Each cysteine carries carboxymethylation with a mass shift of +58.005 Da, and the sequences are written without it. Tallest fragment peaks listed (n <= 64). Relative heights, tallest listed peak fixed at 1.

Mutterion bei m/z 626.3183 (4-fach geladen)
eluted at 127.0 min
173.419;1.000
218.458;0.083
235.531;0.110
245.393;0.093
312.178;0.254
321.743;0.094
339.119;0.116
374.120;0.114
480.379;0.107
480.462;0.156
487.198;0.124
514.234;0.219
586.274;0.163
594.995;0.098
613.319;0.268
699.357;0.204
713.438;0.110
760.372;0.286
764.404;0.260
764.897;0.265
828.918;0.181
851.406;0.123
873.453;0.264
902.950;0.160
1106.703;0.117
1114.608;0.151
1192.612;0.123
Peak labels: 312.178 (y2 +HR), 514.234 (y4 +SD), 760.372 (y6 +FV), 873.453 (y7 +L), 1114.608 (y9 +QL), 764.404 (y13^2+), 828.918 (y14^2+ +E), 699.357 (b6), 613.319 (y10-NH3^2+), 374.120 (int(DEE))
Peptide call: ILDEEVFEGDIQQLLFVSDHR [probable]
Mass error: +0.1 ppm
Backbone bonds with an ion: 8 of 20
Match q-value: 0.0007
Protein match: Collagen alpha-1(V) chain (COL5A1, P20908)
Organism: Homo sapiens
Measured neutral mass: 2501.244 Da
Order not fixed by the main ion series: I1-V6, G9-Q12, Q13-L14, F16-V17, S18-D19, H20-R21

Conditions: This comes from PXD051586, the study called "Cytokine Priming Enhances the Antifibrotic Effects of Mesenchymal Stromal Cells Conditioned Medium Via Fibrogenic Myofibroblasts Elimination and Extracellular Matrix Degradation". Species sampled: Homo sapiens. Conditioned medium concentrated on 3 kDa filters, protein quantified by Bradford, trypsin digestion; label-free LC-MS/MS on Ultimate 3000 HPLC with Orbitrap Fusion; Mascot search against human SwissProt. Conditions of this sample: strain: adipose-derived mesenchymal stromal cells; material: conditioned medium; treatment: none (resting); extract: proteins retained on 3 kDa filter. Proteolysis: trypsin. MS used: Orbitrap Fusion.